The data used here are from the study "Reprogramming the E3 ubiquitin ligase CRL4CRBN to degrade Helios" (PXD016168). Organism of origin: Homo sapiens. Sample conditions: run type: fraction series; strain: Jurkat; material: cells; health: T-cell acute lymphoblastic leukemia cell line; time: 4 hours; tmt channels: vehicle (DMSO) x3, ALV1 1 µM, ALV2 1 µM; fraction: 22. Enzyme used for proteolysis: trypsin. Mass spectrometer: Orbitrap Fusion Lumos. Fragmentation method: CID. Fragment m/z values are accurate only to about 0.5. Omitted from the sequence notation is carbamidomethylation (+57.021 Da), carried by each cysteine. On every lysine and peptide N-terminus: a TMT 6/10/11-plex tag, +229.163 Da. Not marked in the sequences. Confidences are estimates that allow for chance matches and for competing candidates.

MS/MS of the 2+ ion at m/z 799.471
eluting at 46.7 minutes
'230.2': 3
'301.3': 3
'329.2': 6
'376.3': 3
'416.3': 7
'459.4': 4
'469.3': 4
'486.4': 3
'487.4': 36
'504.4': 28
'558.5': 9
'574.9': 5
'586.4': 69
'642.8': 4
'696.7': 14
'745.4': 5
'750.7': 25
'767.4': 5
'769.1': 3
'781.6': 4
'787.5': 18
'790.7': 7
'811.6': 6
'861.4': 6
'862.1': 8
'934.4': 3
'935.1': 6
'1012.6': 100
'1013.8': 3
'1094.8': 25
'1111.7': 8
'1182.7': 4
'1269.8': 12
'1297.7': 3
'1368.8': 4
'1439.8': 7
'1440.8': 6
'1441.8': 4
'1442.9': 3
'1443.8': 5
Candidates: {"VSAVPQPADQK": "99%"}
PTMs: only the fixed ones
Theoretical neutral mass: 1596.9241 Da
Bond coverage: 7 of 10
Protein match: Centrosome-associated protein ALMS1 (ALMS1, Q8TCU4)
Residues: 1738-1748
Protein's organism: Homo sapiens
Neutral mass: 1596.927 Da
Fragment matches: [(1012.6, "y_7"), (586.4, "b_4"), (487.4, "b_3"), (504.4, "y_2"), (1094.8, "b_9"), (787.5, "y_5"), (1269.8, "y_10"), (558.5, "a_4"), (1111.7, "y_8"), (790.7, "p-H2O^2"), (416.3, "b_2"), (329.2, "b_1"), (811.6, "b_6"), (469.3, "b_3-H2O"), (459.4, "a_3"), (1182.7, "y_9"), (301.3, "a_1"), (1013.8, "y_7 isotope"), (376.3, "y_1"), (486.4, "y_2-H2O")]